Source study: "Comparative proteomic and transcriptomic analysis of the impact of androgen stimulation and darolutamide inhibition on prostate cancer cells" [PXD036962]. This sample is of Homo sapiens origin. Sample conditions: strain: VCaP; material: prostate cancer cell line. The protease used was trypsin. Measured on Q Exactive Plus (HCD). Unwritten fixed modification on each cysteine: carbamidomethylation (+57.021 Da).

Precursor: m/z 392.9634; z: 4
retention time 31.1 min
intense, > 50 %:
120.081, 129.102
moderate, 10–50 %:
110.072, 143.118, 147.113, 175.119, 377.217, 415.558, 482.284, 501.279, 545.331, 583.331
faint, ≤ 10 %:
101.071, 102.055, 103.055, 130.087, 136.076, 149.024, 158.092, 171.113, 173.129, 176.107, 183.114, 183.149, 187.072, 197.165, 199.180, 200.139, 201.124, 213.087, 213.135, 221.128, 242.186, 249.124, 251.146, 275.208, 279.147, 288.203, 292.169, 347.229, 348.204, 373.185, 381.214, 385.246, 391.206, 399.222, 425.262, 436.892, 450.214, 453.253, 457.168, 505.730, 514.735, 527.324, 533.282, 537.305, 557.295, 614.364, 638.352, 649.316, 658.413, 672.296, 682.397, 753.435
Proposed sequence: PIHQGPDAAVTGHIR
Conf.: high
Chemical formula: C68H109N23O20; Calculated monoisotopic mass: 1567.8219 Da; Precursor error: +1.6 ppm; Share of listed intensity explained: 24%; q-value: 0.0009; From protein: Coatomer subunit beta (COPB1, P53618); Residues: 914-928; Neutral mass: 1567.824 Da; Order not shown by the fragments: P1-H3, Q4-G5, P6-D7
Peak identities: 175.119 -> y1, 288.203 -> y2, 425.262 -> y3, 213.135 -> y3++, 482.284 -> y4, 583.331 -> y5, 292.169 -> y5++, 682.397 -> y6, 753.435 -> y7, 348.204 -> b3, 533.282 -> b5, 373.185 -> b7++, 158.092 -> y1-NH3, 183.149 -> a2, 101.071 -> Q immonium, 110.072 -> H immonium